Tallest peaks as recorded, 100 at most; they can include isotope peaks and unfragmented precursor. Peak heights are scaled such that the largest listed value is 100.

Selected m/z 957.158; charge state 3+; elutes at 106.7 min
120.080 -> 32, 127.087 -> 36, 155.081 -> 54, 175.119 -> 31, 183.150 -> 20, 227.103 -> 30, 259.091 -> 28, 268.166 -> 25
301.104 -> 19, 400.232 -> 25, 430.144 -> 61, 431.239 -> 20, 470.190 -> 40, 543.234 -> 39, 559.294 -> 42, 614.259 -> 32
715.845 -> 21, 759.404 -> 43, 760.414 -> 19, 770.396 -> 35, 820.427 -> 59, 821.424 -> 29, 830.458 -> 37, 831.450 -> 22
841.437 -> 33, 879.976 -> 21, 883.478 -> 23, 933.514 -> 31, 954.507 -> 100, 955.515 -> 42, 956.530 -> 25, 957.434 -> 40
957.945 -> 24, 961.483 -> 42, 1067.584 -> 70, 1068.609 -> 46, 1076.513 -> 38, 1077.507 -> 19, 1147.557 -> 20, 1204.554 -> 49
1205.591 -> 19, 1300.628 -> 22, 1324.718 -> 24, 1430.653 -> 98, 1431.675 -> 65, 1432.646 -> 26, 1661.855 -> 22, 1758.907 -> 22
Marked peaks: y1 +R = 175.119; y3 +QQ = 431.239; y4 +Q = 559.294; y6 +SL = 759.404; y7 +A = 830.458; y8 +M = 961.483; y9 +D = 1076.513; y10 +A = 1147.557; y11 +G = 1204.554; y13 +PE = 1430.653; y13 2+ = 715.845; b7 = 770.396; b8 +L = 883.478; b9 +A = 954.507; b10 +L = 1067.584; a2 = 183.150; internal PE = 227.103; internal PEGAD = 470.190; y6 isotope = 760.414; b9 isotope = 955.515; y9 isotope = 1077.507
Hits:
- LPLTDTELALIATSPEGADMASLQQQR | 99%
Molecular formula: C122H205N33O44S
Backbone bonds with an ion: 14 of 26
Source protein: Perilipin (Plin3, A0A8I6A147)
Residues the ladder does not order: L1-E7, I11-S14, P15-E16, S22-L23

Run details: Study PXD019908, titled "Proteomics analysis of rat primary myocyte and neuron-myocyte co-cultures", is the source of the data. The sample analysed here came from Rattus norvegicus. The sample: material: neonatal cardiomyocyte and sympathetic neuron co-culture cells; treatment: co-culture with sympathetic stellate neurons. Digestion was done with trypsin. Run on Q Exactive.